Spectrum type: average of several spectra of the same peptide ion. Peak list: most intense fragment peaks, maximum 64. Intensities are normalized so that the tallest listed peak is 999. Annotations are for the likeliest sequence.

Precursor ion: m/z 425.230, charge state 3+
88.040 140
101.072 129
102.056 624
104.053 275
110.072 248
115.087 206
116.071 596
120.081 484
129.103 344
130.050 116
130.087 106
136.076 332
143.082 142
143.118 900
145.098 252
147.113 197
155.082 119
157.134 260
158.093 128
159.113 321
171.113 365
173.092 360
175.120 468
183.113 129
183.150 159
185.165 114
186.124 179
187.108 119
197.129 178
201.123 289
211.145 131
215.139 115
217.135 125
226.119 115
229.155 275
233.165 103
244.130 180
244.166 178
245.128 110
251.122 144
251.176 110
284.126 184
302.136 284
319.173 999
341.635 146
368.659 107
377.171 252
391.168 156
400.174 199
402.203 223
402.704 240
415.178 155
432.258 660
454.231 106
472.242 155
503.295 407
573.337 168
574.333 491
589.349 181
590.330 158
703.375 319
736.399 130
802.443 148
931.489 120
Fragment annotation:
| m/z | ion |
|---|---|
| 175.120 | y1 +R |
| 319.173 | y3 +GS |
| 432.258 | y4 +L |
| 503.295 | y5 +A |
| 574.333 | y6 +A |
| 703.375 | y7 +E |
| 802.443 | y8 +V |
| 931.489 | y9 +E |
| 171.113 | b2 +AV |
| 472.242 | b5 +TAE |
| 158.093 | y1-NH3 |
| 245.128 | y2-NH3 |
| 454.231 | b5-H2O |
| 143.118 | a2 |
| 244.166 | a3 |
| 284.126 | internal TAE-H2O |
| 302.136 | internal TAE |
| 102.056 | Imm-E |
Possible sequences:
* AVTAEVEAALGSR [confident]
Matched intensity: 42%

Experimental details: The sample was taken from Escherichia coli. Which fragmentation method? HCD.